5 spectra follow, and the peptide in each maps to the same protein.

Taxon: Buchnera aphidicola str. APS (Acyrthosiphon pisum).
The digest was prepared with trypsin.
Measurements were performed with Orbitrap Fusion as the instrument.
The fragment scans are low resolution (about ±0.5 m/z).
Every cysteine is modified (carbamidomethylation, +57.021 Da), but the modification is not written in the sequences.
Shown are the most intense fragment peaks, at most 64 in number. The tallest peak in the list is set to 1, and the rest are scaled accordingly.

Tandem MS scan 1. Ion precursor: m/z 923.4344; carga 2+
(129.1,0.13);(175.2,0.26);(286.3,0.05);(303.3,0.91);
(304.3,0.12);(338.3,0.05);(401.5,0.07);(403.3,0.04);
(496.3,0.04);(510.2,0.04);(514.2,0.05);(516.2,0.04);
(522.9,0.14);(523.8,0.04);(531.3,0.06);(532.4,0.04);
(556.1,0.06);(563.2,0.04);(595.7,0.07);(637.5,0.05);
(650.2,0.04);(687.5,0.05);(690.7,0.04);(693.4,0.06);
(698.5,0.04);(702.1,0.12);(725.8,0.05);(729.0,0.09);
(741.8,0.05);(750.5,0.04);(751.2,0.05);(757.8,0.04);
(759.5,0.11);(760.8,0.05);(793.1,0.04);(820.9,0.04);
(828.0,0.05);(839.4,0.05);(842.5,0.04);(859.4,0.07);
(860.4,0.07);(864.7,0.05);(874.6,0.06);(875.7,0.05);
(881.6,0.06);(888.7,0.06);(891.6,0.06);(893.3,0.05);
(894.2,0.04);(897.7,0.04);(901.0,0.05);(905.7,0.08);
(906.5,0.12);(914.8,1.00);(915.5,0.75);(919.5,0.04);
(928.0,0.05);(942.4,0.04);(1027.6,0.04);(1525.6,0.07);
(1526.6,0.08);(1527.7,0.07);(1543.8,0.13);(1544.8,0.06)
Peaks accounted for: 175.2 is y_1 +R | 303.3 is y_2 +K | 531.3 is y_4 +ID | 759.5 is y_6 +VE | 888.7 is y_7 +E | 522.9 is y_8^2 +R | 637.5 is y_10^2 +ND | 702.1 is y_11^2 +E | 1543.8 is b_13 | 286.3 is y_2-17 | 1027.6 is y_8-17 | 556.1 is b_5-17 | 1525.6 is b_13-18 | 1526.6 is b_13-17 | 914.8 is prec-18^2 | 1527.7 is b_13-17 13C | 1544.8 is b_13 13C
First choice: QAEDENDREVEIDKR (high)

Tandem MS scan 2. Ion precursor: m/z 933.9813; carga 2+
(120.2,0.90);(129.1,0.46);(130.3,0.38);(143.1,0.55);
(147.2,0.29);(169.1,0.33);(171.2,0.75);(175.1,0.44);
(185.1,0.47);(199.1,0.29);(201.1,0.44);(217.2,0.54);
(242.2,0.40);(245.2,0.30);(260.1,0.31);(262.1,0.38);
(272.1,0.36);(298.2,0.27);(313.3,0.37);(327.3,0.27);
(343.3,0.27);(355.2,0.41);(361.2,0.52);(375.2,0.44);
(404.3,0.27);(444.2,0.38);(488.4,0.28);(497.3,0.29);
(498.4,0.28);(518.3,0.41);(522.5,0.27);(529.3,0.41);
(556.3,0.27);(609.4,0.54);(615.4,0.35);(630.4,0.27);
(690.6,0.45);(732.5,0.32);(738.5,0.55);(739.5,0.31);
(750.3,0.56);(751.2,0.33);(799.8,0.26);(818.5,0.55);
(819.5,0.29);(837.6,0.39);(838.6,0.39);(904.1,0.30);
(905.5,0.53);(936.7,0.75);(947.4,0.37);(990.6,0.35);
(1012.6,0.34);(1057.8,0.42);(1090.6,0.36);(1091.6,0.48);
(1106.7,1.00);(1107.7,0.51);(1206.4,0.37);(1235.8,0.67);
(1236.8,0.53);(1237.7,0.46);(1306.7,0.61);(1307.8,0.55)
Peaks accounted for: 147.2 is y_1 +K | 262.1 is y_2 +D | 375.2 is y_3 +L | 522.5 is y_4 +F | 609.4 is y_5 +S | 738.5 is y_6 +E | 837.6 is y_7 +V | 936.7 is y_8 +V | 1106.7 is y_10 +GI | 1235.8 is y_11 +E | 1306.7 is y_12 +A | 171.2 is b_2 +AV | 272.1 is b_3 +T | 818.5 is b_9 | 245.2 is y_2-17 | 1012.6 is b_11-18 | 120.2 is F immonium | 739.5 is y_6 13C | 1107.7 is y_10 13C | 1236.8 is y_11 13C | 1307.8 is y_12 13C
First choice: AVTTGMAEGIVVESFLDK (high)

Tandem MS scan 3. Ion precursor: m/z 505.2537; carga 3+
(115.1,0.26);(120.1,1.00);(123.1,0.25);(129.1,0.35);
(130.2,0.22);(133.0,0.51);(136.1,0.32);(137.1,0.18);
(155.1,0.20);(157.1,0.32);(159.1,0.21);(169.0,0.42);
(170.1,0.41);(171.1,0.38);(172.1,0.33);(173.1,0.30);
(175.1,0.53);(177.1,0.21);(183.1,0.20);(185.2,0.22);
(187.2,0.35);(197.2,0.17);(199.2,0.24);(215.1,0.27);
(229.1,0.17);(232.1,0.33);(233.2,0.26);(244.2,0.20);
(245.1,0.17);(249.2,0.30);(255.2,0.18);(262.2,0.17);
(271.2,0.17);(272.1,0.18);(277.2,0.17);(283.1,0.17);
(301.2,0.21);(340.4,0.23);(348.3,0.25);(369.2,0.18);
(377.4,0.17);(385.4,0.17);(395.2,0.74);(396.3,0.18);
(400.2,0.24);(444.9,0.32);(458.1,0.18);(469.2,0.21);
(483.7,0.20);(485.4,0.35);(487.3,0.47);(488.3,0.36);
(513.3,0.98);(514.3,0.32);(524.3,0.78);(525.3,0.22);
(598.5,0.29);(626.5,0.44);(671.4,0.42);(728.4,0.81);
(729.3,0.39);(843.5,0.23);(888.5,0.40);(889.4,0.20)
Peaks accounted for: 175.1 is y_1 +R | 232.1 is y_2 +G | 395.2 is y_3 +Y | 524.3 is y_4 +E | 671.4 is y_5 +F | 728.4 is y_6 +G | 888.5 is y_7 +C | 444.9 is y_7^2 | 301.2 is b_3 +KGD | 400.2 is b_4 +V | 513.3 is b_5 +I | 626.5 is b_6 +L | 843.5 is b_8 +CG | 157.1 is y_1-18 | 120.1 is F immonium | 136.1 is Y immonium | 396.3 is y_3 13C | 514.3 is b_5 13C | 525.3 is y_4 13C | 729.3 is y_6 13C | 889.4 is y_7 13C
First choice: KGDVILCGFEYGR (high)

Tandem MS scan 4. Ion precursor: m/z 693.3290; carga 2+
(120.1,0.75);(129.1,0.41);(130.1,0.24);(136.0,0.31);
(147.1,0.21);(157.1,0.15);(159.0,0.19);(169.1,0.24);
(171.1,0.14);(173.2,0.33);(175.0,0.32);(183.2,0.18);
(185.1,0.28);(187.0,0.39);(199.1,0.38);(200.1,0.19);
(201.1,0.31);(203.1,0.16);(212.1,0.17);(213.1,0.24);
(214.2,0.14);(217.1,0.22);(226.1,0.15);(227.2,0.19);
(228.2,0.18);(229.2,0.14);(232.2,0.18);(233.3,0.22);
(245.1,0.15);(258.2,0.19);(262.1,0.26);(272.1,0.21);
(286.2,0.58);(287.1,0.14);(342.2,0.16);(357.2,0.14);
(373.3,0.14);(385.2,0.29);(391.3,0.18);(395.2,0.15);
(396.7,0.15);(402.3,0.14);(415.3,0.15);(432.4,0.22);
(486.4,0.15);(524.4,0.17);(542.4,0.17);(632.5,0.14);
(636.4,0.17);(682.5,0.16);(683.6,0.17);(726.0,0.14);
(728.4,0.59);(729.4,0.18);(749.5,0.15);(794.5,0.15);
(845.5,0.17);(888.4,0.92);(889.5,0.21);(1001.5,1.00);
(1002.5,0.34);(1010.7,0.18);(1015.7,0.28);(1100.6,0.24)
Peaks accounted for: 175.0 is y_1 +R | 232.2 is y_2 +G | 395.2 is y_3 +Y | 524.4 is y_4 +E | 728.4 is y_6 +GF | 888.4 is y_7 +C | 1001.5 is y_8 +L | 173.2 is b_2 +GD | 272.1 is b_3 +V | 385.2 is b_4 +I | 157.1 is y_1-18 | 357.2 is a_4 | 120.1 is F immonium | 136.0 is Y immonium | 729.4 is y_6 13C | 889.5 is y_7 13C | 1002.5 is y_8 13C
First choice: GDVILCGFEYGR (high)

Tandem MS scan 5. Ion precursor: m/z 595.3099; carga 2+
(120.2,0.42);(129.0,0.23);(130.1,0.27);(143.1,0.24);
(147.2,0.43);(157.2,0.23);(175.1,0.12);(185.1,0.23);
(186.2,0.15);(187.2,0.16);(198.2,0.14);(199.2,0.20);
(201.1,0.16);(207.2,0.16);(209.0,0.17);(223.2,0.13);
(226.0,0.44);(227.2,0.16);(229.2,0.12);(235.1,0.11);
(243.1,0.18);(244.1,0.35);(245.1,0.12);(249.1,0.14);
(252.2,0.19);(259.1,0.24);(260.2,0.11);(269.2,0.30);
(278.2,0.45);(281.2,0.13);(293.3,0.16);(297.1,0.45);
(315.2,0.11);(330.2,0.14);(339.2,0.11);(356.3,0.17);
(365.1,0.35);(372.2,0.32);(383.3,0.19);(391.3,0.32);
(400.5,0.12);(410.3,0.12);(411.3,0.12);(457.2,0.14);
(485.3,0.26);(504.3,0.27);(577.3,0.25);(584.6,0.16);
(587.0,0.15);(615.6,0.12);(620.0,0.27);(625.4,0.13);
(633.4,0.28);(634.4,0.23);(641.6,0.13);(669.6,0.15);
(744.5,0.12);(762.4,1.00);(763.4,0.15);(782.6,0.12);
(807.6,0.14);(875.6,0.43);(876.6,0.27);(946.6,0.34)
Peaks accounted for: 147.2 is y_1 +K | 278.2 is y_2 +M | 391.3 is y_3 +I | 504.3 is y_4 +L | 633.4 is y_5 +E | 762.4 is y_6 +E | 875.6 is y_7 +L | 946.6 is y_8 +A | 244.1 is b_2 +EN | 315.2 is b_3 +A | 130.1 is y_1-17 | 744.5 is y_6-18 | 226.0 is b_2-18 | 297.1 is b_3-18 | 410.3 is b_4-18 | 411.3 is b_4-17 | 763.4 is y_6 13C | 876.6 is y_7 13C
First choice: ENALEELIMK (high)

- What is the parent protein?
  Translation initiation factor IF-2 (infB, P57458).

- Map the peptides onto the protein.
  QAEDENDREVEIDKR (208-222), ENALEELIMK (344-353), AVTTGMAEGIVVESFLDK (534-551), KGDVILCGFEYGR (568-580), GDVILCGFEYGR (569-580).

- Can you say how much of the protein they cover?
  Of 864 residues, they cover 56 (6%).